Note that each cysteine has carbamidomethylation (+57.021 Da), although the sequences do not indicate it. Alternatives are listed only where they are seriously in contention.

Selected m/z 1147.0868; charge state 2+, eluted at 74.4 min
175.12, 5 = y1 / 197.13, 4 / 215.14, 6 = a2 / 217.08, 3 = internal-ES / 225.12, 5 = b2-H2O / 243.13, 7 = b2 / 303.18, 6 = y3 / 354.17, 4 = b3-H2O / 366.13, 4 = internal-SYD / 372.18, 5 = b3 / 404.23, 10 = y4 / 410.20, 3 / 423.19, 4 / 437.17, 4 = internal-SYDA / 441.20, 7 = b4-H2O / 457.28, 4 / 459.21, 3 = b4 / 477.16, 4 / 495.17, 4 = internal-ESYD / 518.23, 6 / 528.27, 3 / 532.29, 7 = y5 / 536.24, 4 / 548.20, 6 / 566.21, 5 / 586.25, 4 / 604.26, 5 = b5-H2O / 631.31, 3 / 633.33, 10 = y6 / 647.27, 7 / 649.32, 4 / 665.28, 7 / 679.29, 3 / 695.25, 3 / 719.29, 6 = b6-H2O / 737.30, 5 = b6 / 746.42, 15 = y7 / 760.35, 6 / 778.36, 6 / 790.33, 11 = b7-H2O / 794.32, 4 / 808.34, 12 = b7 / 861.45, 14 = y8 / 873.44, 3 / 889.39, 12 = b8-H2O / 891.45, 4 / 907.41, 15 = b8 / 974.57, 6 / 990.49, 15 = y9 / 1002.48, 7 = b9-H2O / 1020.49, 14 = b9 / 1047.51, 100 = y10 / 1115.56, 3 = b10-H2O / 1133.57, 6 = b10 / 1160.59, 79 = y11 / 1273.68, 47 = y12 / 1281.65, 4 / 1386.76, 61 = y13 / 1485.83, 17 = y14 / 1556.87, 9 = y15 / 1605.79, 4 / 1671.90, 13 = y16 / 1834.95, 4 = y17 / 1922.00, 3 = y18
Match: EIESYDAVLILGEDLTQTGAR - 0.99
PTMs: none; Monoisotopic mass: 2292.1485 Da; Intensity explained: 84%; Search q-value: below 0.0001; Organism: Photorhabdus laumondii; Observed mass: 2292.159 Da; Residues the ladder does not order: E1-I2, G19-A20

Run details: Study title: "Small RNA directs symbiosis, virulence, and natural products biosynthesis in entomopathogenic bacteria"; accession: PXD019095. The sample was prepared from Photorhabdus laumondii. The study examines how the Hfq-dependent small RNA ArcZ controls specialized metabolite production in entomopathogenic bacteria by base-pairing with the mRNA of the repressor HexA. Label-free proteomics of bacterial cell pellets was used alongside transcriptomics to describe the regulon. Digestion: trypsin. Instrument of acquisition: Q Exactive.